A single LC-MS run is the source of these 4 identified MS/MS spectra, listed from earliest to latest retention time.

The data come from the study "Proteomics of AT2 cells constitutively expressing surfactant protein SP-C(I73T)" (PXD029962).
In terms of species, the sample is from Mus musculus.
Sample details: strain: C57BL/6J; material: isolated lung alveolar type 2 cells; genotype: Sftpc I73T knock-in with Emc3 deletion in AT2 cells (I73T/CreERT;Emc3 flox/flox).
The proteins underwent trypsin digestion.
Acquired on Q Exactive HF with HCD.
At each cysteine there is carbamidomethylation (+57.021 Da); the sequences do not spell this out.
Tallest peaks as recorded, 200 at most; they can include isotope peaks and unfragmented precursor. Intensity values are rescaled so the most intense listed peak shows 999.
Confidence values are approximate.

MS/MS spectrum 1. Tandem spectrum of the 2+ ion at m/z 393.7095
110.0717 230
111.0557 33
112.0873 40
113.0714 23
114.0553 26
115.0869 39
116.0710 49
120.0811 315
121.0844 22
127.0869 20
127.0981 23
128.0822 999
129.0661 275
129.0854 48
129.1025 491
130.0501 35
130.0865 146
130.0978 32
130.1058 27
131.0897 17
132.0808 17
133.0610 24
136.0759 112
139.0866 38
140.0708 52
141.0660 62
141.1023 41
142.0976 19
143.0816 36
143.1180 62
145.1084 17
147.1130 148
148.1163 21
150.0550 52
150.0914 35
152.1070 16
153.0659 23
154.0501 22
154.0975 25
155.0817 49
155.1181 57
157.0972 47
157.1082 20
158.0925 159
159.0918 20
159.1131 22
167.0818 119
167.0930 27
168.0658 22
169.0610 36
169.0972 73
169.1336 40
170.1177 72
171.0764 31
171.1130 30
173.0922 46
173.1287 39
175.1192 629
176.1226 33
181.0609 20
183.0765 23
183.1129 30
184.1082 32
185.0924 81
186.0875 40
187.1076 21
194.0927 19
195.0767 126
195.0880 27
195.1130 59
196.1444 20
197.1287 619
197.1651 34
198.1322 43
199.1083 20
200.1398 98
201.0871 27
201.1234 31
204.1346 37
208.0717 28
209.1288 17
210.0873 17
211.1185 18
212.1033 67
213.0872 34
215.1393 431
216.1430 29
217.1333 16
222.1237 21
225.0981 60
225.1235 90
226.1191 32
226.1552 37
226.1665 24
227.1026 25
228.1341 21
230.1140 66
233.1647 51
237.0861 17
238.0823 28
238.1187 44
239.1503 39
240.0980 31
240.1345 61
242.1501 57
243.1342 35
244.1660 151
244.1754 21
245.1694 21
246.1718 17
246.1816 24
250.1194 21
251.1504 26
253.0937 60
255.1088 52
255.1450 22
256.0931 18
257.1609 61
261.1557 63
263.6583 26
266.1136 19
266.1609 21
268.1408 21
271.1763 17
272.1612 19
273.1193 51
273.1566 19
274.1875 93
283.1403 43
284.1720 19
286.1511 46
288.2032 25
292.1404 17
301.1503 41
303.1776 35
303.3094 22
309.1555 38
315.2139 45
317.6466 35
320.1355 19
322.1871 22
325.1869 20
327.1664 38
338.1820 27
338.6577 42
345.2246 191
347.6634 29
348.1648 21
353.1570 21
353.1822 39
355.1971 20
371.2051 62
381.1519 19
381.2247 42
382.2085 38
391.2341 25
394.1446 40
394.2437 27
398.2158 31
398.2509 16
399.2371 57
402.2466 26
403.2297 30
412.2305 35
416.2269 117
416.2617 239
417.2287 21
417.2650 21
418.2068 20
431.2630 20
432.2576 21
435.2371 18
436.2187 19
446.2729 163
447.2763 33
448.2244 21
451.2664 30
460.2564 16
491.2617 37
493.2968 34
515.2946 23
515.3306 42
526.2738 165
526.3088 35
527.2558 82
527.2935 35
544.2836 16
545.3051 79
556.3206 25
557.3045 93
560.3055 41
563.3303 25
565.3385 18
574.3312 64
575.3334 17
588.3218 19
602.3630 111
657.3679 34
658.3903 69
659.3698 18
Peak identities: 175.1192: y1+ | 288.2032: y2+ | 345.2246: y3+ | 446.2729: y4+ | 657.3679: y6+ | 227.1026: b2+ | 157.1082: y1-H2O+ | 158.0925: y1-NH3+ | 271.1763: y2-NH3+ | 199.1083: a2+ | 112.0873: imm(R-NH3) | 176.1226: y1+ M+1 | 447.2763: y4+ M+1
Top hit: EPNTGLR (prob. 90%)
Bond coverage: 6 of 6 | Species: Mus musculus

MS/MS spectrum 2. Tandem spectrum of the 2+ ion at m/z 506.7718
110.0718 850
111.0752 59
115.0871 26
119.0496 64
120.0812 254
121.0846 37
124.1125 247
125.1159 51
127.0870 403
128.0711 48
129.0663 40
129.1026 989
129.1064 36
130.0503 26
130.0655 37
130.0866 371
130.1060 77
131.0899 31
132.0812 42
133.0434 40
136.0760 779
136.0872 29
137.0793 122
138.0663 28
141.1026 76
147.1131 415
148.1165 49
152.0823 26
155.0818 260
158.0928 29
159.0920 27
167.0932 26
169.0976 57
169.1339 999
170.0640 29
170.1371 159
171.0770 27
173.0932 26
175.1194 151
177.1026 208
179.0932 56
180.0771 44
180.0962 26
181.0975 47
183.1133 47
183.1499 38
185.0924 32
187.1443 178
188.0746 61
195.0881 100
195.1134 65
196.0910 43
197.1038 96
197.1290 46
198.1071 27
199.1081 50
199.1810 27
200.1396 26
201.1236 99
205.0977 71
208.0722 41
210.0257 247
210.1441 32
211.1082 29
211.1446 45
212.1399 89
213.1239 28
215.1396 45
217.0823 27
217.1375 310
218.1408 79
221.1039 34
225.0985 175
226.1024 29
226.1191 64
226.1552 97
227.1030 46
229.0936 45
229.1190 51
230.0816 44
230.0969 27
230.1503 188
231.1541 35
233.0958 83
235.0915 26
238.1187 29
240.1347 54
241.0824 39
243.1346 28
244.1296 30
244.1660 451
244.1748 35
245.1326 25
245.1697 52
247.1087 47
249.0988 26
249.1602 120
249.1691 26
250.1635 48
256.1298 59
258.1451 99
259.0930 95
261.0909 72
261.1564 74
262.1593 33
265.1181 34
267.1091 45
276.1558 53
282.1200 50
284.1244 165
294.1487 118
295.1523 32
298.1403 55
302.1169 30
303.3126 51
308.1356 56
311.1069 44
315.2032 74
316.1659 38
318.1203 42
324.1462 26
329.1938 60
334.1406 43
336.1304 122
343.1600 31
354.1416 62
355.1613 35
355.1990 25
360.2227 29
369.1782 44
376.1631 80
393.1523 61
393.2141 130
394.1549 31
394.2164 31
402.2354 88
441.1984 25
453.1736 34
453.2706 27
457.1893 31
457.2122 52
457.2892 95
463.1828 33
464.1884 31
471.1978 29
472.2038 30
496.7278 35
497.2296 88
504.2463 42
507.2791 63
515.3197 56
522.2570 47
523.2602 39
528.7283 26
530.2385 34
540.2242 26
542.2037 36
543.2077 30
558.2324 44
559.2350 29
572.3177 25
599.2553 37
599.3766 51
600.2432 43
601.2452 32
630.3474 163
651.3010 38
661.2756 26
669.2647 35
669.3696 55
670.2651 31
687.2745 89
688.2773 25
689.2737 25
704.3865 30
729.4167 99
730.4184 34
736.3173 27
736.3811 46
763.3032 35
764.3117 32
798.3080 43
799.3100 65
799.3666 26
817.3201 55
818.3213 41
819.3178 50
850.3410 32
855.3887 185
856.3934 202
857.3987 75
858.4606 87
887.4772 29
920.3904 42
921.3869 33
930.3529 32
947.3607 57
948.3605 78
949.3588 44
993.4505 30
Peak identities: 147.1131: y1+ | 244.1660: y2+ | 315.2032: y3+ | 402.2354: y4+ | 515.3197: y5+ | 630.3474: y6+ | 729.4167: y7+ | 858.4606: y8+ | 155.0818: b2+ | 284.1244: b3+ | 129.1026: y1-H2O+ | 130.0866: y1-NH3+ | 226.1552: y2-H2O+ | 249.1602: y5-H2O++ | 127.0870: a2+ | 256.1298: a3+ | 441.1984: internal PEVD | 131.0899: y1-NH3+ M+1 | 148.1165: y1+ M+1 | 245.1697: y2+ M+1 | 730.4184: y7+ M+1
Top hit: GPEVDISAPK (prob. 99%)
Bond coverage: 8 of 9 | Species: Mus musculus
Apparently also in the isolation window: YPGM[Oxidation]PAFAPDKPGR [z=3] - 175.1194: y1+ | 329.1938: y3+ | 457.2892: y4+ | 572.3177: y5+ | 669.3696: y6+ | 887.4772: y8+

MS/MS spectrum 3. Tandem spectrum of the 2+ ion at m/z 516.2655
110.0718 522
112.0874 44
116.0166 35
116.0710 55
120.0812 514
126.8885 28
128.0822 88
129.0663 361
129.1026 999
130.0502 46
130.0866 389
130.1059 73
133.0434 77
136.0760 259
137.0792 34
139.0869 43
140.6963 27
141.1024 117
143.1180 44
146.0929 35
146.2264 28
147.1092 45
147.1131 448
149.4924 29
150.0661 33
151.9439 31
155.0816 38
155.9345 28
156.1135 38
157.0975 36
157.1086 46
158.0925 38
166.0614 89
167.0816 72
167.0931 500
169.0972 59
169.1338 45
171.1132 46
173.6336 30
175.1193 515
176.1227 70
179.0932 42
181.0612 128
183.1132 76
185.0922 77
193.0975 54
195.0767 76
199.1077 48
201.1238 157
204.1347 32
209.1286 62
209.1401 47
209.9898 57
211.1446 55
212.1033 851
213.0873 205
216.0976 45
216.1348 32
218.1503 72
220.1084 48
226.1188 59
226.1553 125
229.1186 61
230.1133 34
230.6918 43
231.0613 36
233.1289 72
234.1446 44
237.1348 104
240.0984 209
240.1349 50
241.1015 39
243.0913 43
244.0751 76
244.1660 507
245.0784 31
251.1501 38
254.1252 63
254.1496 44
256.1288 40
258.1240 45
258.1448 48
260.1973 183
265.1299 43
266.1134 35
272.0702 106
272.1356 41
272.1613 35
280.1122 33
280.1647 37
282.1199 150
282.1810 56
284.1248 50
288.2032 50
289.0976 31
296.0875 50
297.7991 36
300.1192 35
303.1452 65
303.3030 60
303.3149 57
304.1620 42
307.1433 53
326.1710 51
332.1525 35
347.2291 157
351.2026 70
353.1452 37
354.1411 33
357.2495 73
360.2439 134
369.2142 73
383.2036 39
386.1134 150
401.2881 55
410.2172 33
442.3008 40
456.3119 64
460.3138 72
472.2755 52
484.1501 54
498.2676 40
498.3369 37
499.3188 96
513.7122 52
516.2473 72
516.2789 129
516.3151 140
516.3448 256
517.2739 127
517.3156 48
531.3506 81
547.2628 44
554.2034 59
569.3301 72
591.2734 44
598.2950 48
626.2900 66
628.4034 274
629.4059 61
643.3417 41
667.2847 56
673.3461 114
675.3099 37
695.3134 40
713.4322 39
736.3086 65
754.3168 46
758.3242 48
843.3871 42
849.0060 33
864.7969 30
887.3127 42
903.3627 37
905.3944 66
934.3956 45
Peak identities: 147.1131: y1+ | 260.1973: y2+ | 347.2291: y3+ | 460.3138: y4+ | 531.3506: y5+ | 628.4034: y6+ | 289.0976: b2+ | 129.1026: y1-H2O+ | 130.0866: y1-NH3+ | 442.3008: y4-H2O+ | 272.0702: b2-NH3+ | 386.1134: b3-H2O+ | 484.1501: b4-NH3+ | 554.2034: b5-H2O+ | 667.2847: b6-H2O+ | 754.3168: b7-H2O+ | 133.0434: imm(C(cam)) | 130.1059: y1-H2O+ M+1 | 629.4059: y6+ M+1
Top hit: QCDPALSLK (prob. 99%)
Bond coverage: 7 of 8 | Species: Mus musculus

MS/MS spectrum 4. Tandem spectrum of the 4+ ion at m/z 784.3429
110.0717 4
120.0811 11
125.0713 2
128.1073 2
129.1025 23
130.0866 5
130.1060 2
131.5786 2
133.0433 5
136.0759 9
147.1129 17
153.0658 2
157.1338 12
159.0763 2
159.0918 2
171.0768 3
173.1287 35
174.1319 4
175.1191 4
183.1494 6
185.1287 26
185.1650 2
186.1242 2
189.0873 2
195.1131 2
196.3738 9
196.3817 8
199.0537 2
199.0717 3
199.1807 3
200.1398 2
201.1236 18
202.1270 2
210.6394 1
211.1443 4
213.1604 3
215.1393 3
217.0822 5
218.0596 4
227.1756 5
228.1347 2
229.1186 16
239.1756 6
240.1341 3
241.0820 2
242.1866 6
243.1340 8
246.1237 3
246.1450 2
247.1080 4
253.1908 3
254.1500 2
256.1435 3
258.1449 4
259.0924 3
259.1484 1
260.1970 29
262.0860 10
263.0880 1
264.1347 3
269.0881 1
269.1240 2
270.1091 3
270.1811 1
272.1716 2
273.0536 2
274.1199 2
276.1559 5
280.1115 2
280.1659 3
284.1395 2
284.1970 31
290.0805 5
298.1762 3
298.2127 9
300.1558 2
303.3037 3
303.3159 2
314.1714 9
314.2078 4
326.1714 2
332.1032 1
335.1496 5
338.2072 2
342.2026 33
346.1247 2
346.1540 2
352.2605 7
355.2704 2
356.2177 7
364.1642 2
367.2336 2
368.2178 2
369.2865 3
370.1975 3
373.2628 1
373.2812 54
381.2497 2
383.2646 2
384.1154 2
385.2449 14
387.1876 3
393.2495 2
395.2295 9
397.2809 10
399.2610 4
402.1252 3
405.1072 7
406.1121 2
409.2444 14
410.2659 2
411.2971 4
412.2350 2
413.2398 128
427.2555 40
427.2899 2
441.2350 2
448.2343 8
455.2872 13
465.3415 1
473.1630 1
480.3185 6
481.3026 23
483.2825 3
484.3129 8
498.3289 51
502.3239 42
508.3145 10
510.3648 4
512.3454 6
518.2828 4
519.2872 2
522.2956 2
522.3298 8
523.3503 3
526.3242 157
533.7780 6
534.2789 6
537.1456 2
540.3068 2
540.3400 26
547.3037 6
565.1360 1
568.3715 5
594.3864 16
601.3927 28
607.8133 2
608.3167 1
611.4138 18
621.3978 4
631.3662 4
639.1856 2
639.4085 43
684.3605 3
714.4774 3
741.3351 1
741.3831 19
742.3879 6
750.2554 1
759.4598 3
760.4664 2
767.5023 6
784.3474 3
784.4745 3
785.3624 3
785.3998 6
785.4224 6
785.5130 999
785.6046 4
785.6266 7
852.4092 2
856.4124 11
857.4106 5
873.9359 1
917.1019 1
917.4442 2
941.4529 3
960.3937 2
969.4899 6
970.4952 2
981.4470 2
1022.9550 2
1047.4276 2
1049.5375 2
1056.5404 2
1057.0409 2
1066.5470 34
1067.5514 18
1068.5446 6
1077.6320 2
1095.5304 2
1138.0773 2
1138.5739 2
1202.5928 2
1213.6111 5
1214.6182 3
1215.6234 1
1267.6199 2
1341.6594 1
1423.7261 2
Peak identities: 175.1191: y1+ | 335.1496: y2+ | 448.2343: y3+ | 547.3037: y4+ | 684.3605: y5+ | 741.3831: y6+ | 856.4124: y7+ | 969.4899: y8+ | 1066.5470: y9+ | 533.7780: y9++ | 1213.6111: y10+ | 290.0805: b2+ | 405.1072: b3+ | 565.1360: b4+ | 750.2554: b6+ | 960.3937: b8+ | 1047.4276: b9+ | 133.0433: a1+ | 262.0860: a2+ | 537.1456: a4+ | 784.3474: precursor++++ | 110.0717: imm(H) | 120.0811: imm(F) | 263.0880: a2+ M+1 | 406.1121: b3+ M+1 | 534.2789: y9++ M+1 | 742.3879: y6+ M+1 | 857.4106: y7+ M+1 | 970.4952: y8+ M+1 | 1067.5514: y9+ M+1 | 1214.6182: y10+ M+1 | 1215.6234: y10+ M+2
Top hit: CEDCGKPLSIEADDNGCFPLDGHVLCR (prob. 90%)
Bond coverage: 16 of 26 | Species: Mus musculus